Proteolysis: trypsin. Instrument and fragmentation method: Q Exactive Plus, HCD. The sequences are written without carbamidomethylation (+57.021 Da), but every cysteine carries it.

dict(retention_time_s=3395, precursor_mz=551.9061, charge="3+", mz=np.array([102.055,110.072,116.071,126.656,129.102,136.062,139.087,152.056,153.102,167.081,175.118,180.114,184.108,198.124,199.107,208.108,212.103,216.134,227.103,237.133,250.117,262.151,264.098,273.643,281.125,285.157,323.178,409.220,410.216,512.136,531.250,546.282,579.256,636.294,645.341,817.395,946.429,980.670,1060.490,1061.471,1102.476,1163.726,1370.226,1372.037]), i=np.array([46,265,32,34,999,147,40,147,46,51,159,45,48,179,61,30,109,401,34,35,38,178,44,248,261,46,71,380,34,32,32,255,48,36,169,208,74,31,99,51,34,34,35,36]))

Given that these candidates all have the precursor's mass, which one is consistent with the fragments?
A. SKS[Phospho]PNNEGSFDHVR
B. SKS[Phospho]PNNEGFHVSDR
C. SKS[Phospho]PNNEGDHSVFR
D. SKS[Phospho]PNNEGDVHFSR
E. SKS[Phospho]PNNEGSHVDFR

Option D: SKS[Phospho]PNNEGDVHFSR. Matched b and y ion counts: 6 for A, 6 for B, 8 for C, 12 for D and 6 for E.

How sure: 90%
Other candidates: S[Phospho]KSPNNEGDVHFSR 5%
Ions assigned under the best match: [(102.06, "immonium E"), (110.07, "immonium H"), (175.12, "y1"), (184.11, "int(PN-CO)"), (198.12, "b2-H2O"), (199.11, "b2-NH3"), (212.10, "int(PN)"), (216.13, "b2"), (237.13, "int(VH)"), (262.15, "y2"), (273.64, "y4 2+"), (285.16, "b3-H3PO4"), (323.18, "y5 2+"), (409.22, "y3"), (546.28, "y4"), (579.26, "y10-NH3 2+"), (636.29, "y11 2+"), (645.34, "y5"), (817.40, "y7"), (946.43, "y8"), (1060.49, "y9")]